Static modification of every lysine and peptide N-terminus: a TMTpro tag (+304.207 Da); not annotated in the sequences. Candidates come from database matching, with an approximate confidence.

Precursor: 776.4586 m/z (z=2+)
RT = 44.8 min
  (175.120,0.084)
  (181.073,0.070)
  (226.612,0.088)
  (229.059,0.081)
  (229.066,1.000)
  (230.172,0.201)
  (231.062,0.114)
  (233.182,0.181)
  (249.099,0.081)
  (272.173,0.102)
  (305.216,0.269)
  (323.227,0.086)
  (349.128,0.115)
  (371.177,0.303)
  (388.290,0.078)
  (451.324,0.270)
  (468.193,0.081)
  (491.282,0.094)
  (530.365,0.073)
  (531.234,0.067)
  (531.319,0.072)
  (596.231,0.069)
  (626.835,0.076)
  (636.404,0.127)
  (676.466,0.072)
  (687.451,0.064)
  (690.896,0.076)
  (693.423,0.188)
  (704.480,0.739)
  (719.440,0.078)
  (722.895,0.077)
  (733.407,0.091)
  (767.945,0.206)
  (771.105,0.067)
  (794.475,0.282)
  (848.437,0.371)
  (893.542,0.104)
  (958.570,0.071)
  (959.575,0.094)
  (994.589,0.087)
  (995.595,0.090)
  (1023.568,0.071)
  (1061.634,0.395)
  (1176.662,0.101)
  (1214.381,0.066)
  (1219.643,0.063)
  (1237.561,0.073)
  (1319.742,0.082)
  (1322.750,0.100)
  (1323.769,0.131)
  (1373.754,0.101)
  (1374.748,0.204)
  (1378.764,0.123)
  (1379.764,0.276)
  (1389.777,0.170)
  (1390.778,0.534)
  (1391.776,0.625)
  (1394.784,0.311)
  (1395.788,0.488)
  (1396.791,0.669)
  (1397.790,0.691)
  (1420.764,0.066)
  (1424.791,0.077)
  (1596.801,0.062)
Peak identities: 175.120 -> y1 +R, 272.173 -> y2 +P, 704.480 -> y3 +K, 1061.634 -> y6 +ELD, 531.319 -> y6^2, 1176.662 -> y7 +D, 491.282 -> b2 +AD, 733.407 -> b4 +EL, 848.437 -> b5 +D, 687.451 -> y3-NH3, 767.945 -> precursor-NH3^2, 305.216 -> tag ion
Peptide call: ADELDKPR (99%)
Mass error: +7.3 ppm | Intensity explained: 22% | Backbone bonds with an ion: 6 of 7 | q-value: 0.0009 | Protein match: Craniofacial development protein 1 (Cfdp1, O88271) | Observed mass: 1550.903 Da

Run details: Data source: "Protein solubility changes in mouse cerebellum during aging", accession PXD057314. This one is from Mus musculus. Recorded for this sample: run type: fraction series; material: cerebellum; fraction: 54. Protease for the digest: trypsin. Mass spectrometer Orbitrap Exploris 480, fragmentation HCD.